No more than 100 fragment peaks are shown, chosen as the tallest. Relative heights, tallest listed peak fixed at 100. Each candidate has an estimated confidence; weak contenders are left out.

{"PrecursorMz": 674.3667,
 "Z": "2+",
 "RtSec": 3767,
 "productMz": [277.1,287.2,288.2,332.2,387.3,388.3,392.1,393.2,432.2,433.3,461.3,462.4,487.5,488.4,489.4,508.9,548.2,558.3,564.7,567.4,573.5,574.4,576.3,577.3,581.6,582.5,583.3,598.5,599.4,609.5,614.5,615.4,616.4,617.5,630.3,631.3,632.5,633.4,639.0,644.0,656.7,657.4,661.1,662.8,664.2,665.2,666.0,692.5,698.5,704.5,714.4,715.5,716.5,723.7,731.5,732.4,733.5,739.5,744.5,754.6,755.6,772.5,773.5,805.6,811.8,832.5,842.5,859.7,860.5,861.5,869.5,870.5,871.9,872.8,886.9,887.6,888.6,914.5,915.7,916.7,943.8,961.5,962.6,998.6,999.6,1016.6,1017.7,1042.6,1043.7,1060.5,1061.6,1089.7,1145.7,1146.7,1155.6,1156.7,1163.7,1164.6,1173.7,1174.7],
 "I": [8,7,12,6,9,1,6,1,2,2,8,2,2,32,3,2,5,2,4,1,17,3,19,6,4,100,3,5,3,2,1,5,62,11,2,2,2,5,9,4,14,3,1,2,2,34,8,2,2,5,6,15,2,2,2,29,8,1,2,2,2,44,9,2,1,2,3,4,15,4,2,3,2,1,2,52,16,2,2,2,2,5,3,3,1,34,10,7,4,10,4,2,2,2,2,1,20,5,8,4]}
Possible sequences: {"ALFEDGVQTVLR": "99%"}
Modifications: none | Molecular formula: C60H98N16O19 | Monoisotopic mass: 1346.7194 Da | Intensity explained: 83% | Cleavages seen: 11 of 11 | Protein match: TldD protein (SAMN02745229_01034, A0A1M5WJA1) | Position in protein: 11-22 | Taxon: Butyrivibrio fibrisolvens | Order taken from the database: none
Explained peaks: 288.2 [y2+], 387.3 [y3+], 488.4 [y4+], 616.4 [y5+], 715.5 [y6+], 772.5 [y7+], 887.6 [y8+], 1016.6 [y9+], 1163.7 [y10+], 582.5 [y10++], 639.0 [y11++], 332.2 [b3+], 461.3 [b4+], 576.3 [b5+], 633.4 [b6+], 732.4 [b7+], 860.5 [b8+], 961.5 [b9+], 1060.5 [b10+], 1173.7 [b11+], 598.5 [y5-H2O+], 870.5 [y8-NH3+], 998.6 [y9-H2O+], 573.5 [y10-H2O++], 615.4 [b6-H2O+], 714.4 [b7-H2O+], 842.5 [b8-H2O+], 1042.6 [b10-H2O+], 1155.6 [b11-H2O+], 433.3 [a4+], 548.2 [a5+], 832.5 [a8+], 665.2 [prec-H2O++], 388.3 [y3+ M+1], 462.4 [b4+ M+1], 489.4 [y4+ M+1], 577.3 [b5+ M+1], 617.5 [y5+ M+1], 716.5 [y6+ M+1], 733.5 [b7+ M+1], 773.5 [y7+ M+1], 861.5 [b8+ M+1], 888.6 [y8+ M+1], 962.6 [b9+ M+1], 1017.7 [y9+ M+1], 1061.6 [b10+ M+1], 1164.6 [y10+ M+1], 1174.7 [b11+ M+1]

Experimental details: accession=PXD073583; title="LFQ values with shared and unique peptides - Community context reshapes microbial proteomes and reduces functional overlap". Conditions of this sample: medium: YCFA medium. Enzyme used for proteolysis: trypsin. Fragmented by CID. Fragment tolerance: 0.5 m/z.